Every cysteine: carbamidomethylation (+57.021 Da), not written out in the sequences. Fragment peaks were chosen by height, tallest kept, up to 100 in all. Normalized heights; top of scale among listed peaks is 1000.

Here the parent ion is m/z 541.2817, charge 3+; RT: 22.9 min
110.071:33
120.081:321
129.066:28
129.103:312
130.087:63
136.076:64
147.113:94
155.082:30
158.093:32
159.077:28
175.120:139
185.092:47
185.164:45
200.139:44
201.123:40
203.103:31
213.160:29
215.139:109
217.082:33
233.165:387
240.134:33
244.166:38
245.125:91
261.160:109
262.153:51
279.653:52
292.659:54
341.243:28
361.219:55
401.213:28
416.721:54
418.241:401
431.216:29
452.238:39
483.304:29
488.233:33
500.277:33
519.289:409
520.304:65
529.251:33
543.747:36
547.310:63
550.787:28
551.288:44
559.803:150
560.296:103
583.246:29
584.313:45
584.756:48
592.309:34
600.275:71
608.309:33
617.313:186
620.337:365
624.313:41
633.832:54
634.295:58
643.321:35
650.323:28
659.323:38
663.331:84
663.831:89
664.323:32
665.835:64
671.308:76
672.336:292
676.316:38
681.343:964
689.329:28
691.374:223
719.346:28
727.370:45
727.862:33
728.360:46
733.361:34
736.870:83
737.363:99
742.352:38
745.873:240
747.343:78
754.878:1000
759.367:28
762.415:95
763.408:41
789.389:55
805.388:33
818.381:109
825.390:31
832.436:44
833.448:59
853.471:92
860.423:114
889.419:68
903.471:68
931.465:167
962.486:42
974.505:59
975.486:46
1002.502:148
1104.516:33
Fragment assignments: 175.120 (y1), 262.153 (y2), 361.219 (y3), 418.241 (y4), 519.289 (y5), 620.337 (y6), 691.374 (y7), 762.415 (y8), 833.448 (y9), 962.486 (y10), 559.803 (y11++), 617.313 (y12++), 681.343 (y13++), 754.878 (y14++), 261.160 (b2), 789.389 (b6), 860.423 (b7), 931.465 (b8), 1002.502 (b9), 158.093 (y1-NH3), 245.125 (y2-NH3), 401.213 (y4-NH3), 551.288 (y11-NH3++), 608.309 (y12-H2O++), 745.873 (y14-H2O++), 643.321 (b5-NH3), 672.336 (b13-NH3++), 233.165 (a2), 832.436 (a7), 903.471 (a8), 974.505 (a9), 159.077 (int TG), 185.092 (int TT-H2O), 203.103 (int TT), 120.081 (immonium F)
Interpretation: IFQDREAAATTGVSR
Certainty: very strong, 99%
Competing matches: nothing close
Elemental formula: C68H112N22O24 | Calculated monoisotopic mass: 1620.8220 Da | Error: +0.8 ppm | Observed mass: 1620.823 Da

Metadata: The sample: run type: standard. Spectra were acquired by HCD fragmentation. The sample consists of synthetic peptides.